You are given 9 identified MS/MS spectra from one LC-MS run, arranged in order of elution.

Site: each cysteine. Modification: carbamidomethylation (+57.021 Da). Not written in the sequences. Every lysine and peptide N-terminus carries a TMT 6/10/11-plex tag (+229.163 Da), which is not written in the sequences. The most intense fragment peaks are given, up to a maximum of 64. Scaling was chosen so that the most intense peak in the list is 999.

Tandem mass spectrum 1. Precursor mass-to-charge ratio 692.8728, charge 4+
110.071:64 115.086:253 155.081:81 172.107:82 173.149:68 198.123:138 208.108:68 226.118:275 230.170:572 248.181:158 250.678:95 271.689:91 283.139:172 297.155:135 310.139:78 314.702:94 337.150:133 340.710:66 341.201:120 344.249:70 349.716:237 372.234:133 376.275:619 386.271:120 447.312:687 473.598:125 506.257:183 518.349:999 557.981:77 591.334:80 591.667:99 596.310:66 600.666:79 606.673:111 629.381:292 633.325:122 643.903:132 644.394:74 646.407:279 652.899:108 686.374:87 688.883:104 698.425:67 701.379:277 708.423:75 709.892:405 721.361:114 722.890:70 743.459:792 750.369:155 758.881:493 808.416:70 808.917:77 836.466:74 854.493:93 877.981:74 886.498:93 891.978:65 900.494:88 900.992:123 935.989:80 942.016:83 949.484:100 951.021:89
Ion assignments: 155.081 = int(PG), 198.123 = int(QP-CO), 226.118 = int(QP), 230.170 = whole tag, 271.689 = b2²⁺, 283.139 = int(PGQ), 297.155 = int(PQA), 310.139 = int(PPD), 349.716 = b4-H3PO4²⁺, 372.234 = y5²⁺, 376.275 = y1, 386.271 = b1, 447.312 = y2, 506.257 = b11³⁺, 518.349 = y3, 629.381 = y4-NH3, 633.325 = b15³⁺, 646.407 = y4, 698.425 = b4-H3PO4, 709.892 = b11-H3PO4²⁺, 743.459 = y5, 750.369 = b11-NH3²⁺, 758.881 = b11²⁺, 808.416 = b12²⁺, 808.917 = b12²⁺ isotope, 836.466 = b14-H3PO4²⁺, 854.493 = y6-NH3, 900.494 = b15-H3PO4²⁺, 900.992 = b15-H3PO4²⁺ isotope, 949.484 = b15²⁺
Match: RRSS(+79.97)PSARPPDVPGQQPQAAK
Confidence: 85%
Alternative assignments: RRS(+79.97)SPSARPPDVPGQQPQAAK [15%]
Modified residues: phosphorylation on S4; Cleavages seen: 10 of 20; Residues whose order the peaks leave open: S3-D11, P13-Q15

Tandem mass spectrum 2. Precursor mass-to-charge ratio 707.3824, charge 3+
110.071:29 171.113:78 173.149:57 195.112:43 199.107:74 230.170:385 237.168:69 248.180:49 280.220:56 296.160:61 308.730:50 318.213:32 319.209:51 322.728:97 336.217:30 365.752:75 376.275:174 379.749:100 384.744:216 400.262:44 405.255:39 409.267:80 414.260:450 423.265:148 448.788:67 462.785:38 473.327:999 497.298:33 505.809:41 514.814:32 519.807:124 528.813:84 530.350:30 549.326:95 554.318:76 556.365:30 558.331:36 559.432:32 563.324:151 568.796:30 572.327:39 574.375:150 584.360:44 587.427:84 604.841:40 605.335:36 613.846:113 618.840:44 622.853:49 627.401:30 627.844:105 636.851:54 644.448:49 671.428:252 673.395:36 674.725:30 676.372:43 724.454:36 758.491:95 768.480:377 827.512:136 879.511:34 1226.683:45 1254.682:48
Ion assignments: 171.113 = int(PT-CO), 195.112 = int(PP), 199.107 = int(PT), 230.170 = whole tag, 237.168 = y2²⁺, 296.160 = int(PPT), 322.728 = b2²⁺, 336.217 = y4²⁺, 376.275 = y1, 379.749 = b3²⁺, 384.744 = y5²⁺, 414.260 = b4-H3PO4²⁺, 462.785 = b5-H3PO4²⁺, 473.327 = y2, 519.807 = b6-H3PO4²⁺, 556.365 = y3-H2O, 559.432 = a1, 563.324 = b7-H3PO4²⁺, 568.796 = b6²⁺, 574.375 = y3, 587.427 = b1, 627.844 = b8-H3PO4²⁺, 644.448 = b2, 671.428 = y4, 674.725 = p-H3PO4³⁺, 676.372 = b9-H3PO4²⁺, 758.491 = b3, 768.480 = y5, 827.512 = b4-H3PO4, 879.511 = y6-H2O, 1254.682 = b8-H3PO4
Match: KGNS(+79.97)PNSEPPTPK
Confidence: 99%
Alternative assignments: none close
Modified residues: phosphorylation on S4; Cleavages seen: 9 of 12; Residues whose order the peaks leave open: S4-N6, S7-E8

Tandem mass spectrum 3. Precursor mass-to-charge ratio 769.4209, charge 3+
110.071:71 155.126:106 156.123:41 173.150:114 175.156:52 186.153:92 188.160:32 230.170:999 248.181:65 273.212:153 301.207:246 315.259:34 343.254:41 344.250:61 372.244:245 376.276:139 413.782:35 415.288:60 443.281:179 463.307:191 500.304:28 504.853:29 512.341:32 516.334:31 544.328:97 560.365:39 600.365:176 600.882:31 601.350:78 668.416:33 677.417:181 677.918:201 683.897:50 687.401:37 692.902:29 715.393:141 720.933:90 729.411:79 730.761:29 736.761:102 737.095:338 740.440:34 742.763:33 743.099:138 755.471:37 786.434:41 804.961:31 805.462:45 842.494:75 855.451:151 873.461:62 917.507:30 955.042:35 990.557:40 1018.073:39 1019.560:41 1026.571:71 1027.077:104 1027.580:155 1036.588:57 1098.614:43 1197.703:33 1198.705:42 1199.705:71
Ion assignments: 110.071 = immonium H, 230.170 = whole tag, 273.212 = a1, 301.207 = b1, 344.250 = a2, 372.244 = b2, 376.276 = y1, 415.288 = a3, 443.281 = b3, 463.307 = y2, 512.341 = int(PGK), 516.334 = a4, 544.328 = b4, 600.365 = y3, 601.350 = b5, 668.416 = y8-H2O²⁺, 677.417 = y8²⁺, 677.918 = y8²⁺ isotope, 683.897 = b11-H3PO4²⁺, 687.401 = a6, 715.393 = b6, 729.411 = y4, 736.761 = p-H3PO4³⁺, 740.440 = b12-H3PO4²⁺, 786.434 = b7, 804.961 = b13-H3PO4²⁺, 805.462 = b13-H3PO4²⁺ isotope, 842.494 = y5, 855.451 = b8-H3PO4
Match: AAATGNAS(+79.97)PGKLEHSK
Confidence: 99%
Alternative assignments: none close
Modified residues: phosphorylation on S8; Cleavages seen: 13 of 15; Residues whose order the peaks leave open: P9-K11

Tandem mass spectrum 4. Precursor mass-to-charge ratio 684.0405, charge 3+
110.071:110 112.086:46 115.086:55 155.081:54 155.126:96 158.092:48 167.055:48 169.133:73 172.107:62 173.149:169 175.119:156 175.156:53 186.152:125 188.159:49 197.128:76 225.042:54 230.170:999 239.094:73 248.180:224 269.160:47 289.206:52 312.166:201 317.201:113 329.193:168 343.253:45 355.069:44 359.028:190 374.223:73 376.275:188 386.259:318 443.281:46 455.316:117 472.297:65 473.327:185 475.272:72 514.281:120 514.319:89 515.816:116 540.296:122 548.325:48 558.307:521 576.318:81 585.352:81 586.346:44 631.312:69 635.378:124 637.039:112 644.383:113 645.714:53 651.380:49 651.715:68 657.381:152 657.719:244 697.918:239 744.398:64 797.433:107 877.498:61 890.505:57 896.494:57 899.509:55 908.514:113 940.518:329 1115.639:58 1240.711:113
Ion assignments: 112.086 = immonium R-NH3, 158.092 = y1-NH3, 175.119 = y1, 230.170 = whole tag, 289.206 = a1, 312.166 = y3-NH3, 317.201 = b1, 329.193 = y3, 374.223 = b2, 475.272 = b3, 558.307 = b4-H3PO4, 631.312 = y6, 651.380 = p-H3PO4³⁺, 651.715 = p-H3PO4³⁺ isotope, 697.918 = y11²⁺, 744.398 = y7, 940.518 = y9
Match: SGTT(+79.97)PKPVINSTPGR
Confidence: 98%
Alternative assignments: none close
Modified residues: phosphorylation on T4; Cleavages seen: 9 of 14; Residues whose order the peaks leave open: P5-K6, P7-V8, N10-T12, P13-G14

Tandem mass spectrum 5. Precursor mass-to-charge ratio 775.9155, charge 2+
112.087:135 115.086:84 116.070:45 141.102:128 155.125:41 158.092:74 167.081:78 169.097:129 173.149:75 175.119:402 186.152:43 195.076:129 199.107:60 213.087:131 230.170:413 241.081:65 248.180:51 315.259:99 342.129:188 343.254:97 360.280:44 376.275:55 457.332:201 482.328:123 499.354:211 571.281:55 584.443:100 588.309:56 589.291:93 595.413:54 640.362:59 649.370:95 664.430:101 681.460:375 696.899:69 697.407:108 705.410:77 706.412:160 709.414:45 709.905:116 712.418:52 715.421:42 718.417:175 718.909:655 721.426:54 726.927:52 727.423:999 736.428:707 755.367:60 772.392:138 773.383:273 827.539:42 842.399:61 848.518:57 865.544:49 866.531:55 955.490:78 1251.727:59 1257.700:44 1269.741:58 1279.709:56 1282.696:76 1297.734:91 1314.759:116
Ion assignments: 112.087 = immonium R-NH3, 158.092 = y1-NH3, 175.119 = y1, 230.170 = whole tag, 315.259 = a1, 343.254 = b1, 482.328 = b2-NH3, 499.354 = b2, 571.281 = y5-NH3, 584.443 = a3, 588.309 = y5, 595.413 = b3-NH3, 681.460 = b4-H3PO4, 726.927 = p-H3PO4²⁺, 755.367 = y7-NH3, 772.392 = y7, 865.544 = b6-H3PO4
Match: LRLS(+79.97)PSPTSQR
Confidence: 99%
Alternative assignments: none close
Modified residues: phosphorylation on S4; Cleavages seen: 5 of 10; Residues whose order the peaks leave open: L3-S4, P5-S6, P7-Q10

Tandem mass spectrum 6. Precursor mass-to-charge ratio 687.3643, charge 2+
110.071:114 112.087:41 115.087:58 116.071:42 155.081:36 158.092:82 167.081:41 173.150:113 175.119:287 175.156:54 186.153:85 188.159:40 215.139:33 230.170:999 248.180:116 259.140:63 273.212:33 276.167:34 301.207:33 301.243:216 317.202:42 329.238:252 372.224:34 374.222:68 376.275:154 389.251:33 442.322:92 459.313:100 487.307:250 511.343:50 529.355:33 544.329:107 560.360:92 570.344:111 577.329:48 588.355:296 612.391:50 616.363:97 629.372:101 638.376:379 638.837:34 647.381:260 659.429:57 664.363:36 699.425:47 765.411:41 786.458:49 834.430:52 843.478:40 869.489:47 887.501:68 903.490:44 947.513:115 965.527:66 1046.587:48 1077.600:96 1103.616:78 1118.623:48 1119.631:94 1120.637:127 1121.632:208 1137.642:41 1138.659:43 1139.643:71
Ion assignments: 112.087 = immonium R-NH3, 158.092 = y1-NH3, 175.119 = y1, 230.170 = whole tag, 259.140 = y2-NH3, 276.167 = y2, 301.243 = a1, 329.238 = b1, 372.224 = y3-NH3, 389.251 = y3, 442.322 = b2, 511.343 = b3-H3PO4, 577.329 = y5, 612.391 = b4-H3PO4, 638.376 = p-H3PO4²⁺, 664.363 = y6, 699.425 = b5-H3PO4, 765.411 = y7, 786.458 = b6-H3PO4, 834.430 = y8-H3PO4, 887.501 = b7-H3PO4, 947.513 = y9-H3PO4
Match: VLS(+79.97)TSSTLTR
Confidence: 90%
Alternative assignments: VLST(+79.97)SSTLTR [5%]
Modified residues: phosphorylation on S3; Cleavages seen: 8 of 9; Residues whose order the peaks leave open: S6-T7

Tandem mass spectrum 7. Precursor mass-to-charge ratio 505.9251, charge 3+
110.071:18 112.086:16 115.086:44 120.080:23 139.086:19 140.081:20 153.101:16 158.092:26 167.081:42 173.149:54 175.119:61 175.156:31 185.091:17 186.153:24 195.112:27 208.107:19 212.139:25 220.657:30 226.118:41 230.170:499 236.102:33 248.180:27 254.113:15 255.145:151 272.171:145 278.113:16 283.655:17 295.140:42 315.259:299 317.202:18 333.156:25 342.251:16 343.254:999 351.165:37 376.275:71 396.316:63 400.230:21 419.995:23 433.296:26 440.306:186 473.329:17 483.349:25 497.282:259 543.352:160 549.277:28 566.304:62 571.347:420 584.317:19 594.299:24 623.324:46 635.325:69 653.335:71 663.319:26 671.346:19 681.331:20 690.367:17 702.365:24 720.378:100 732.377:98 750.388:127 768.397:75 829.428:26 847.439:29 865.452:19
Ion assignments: 112.086 = immonium R-NH3, 158.092 = y1-NH3, 167.081 = int(PS-H2O), 175.119 = y1, 185.091 = int(PS), 195.112 = int(PP), 226.118 = int(PQ), 230.170 = whole tag, 255.145 = y2-NH3, 272.171 = y2, 283.655 = y5-H3PO4²⁺, 315.259 = a1, 343.254 = b1, 400.230 = y3, 440.306 = b2, 497.282 = y4, 543.352 = a3, 566.304 = y5-H3PO4, 571.347 = b3, 653.335 = y6-H3PO4, 750.388 = y7-H3PO4, 847.439 = y8-H3PO4
Match: IPMPPSS(+79.97)PQPR
Confidence: 85%
Alternative assignments: IPMPPS(+79.97)SPQPR [10%]
Modified residues: phosphorylation on S7; Cleavages seen: 7 of 10; Residues whose order the peaks leave open: P4-S7

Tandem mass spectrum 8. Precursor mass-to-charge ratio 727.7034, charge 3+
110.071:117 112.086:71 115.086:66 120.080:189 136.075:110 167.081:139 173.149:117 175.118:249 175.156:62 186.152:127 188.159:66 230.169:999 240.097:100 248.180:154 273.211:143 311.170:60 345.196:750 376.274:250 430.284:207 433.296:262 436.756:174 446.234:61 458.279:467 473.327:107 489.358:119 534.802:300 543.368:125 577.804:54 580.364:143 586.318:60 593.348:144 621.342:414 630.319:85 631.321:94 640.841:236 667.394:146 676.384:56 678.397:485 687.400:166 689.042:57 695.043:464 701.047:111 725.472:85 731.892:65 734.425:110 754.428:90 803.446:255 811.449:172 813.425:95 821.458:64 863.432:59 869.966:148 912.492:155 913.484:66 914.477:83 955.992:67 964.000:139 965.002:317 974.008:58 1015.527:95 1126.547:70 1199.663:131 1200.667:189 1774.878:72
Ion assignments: 112.086 = immonium R-NH3, 120.080 = immonium F, 136.075 = immonium Y, 230.169 = whole tag, 345.196 = b1, 376.274 = y1, 430.284 = a2, 433.296 = y2, 458.279 = b2, 534.802 = y8²⁺, 580.364 = y3, 586.318 = b8-H3PO4²⁺, 593.348 = a3, 621.342 = b3, 640.841 = y10²⁺, 667.394 = y4, 695.043 = p-H3PO4³⁺, 731.892 = y12-H3PO4²⁺, 734.425 = b4, 754.428 = y5, 803.446 = b5-H3PO4, 811.449 = y6, 813.425 = y13-H3PO4²⁺, 869.966 = y14-H3PO4²⁺, 912.492 = y7, 1015.527 = b7-H3PO4
Match: DIYLS(+79.97)PDRTGSSFGK
Confidence: 99%
Alternative assignments: none close
Modified residues: phosphorylation on S5; Cleavages seen: 13 of 14; Residues whose order the peaks leave open: P6-D7

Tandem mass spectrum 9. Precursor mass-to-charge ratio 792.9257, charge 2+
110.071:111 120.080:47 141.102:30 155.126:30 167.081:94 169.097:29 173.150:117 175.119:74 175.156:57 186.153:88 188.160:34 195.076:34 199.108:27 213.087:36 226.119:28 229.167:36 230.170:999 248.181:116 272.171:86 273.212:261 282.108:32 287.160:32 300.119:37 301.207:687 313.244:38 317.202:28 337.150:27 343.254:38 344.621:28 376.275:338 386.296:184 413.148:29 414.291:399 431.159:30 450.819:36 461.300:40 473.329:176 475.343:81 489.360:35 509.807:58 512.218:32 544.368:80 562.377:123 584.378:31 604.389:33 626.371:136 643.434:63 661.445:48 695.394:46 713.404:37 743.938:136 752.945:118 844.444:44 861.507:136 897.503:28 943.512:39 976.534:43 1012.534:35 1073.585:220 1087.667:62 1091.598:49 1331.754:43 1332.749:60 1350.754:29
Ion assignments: 213.087 = int(PD), 230.170 = whole tag, 273.212 = a1, 282.108 = int(PDS-H2O), 300.119 = int(PDS), 301.207 = b1, 376.275 = y1, 386.296 = a2, 414.291 = b2, 431.159 = int(PDSM), 475.343 = y2, 544.368 = y3-H3PO4, 626.371 = b4, 643.434 = y4-H3PO4, 695.394 = b5-H2O, 713.404 = b5, 743.938 = p-H3PO4²⁺, 844.444 = b6, 861.507 = y6-H3PO4, 943.512 = b7, 976.534 = y7-H3PO4, 1012.534 = b8-H3PO4, 1073.585 = y8-H3PO4
Match: ALPDSMVS(+79.97)VK
Confidence: 95%
Alternative assignments: none close
Modified residues: phosphorylation on S8; Cleavages seen: 8 of 9; Residues whose order the peaks leave open: P3-D4

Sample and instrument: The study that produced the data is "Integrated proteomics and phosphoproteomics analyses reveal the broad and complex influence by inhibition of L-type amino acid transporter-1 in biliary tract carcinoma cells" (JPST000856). This one is from Homo sapiens. The digestion used trypsin. Tandem mass spectra were obtained on Q Exactive.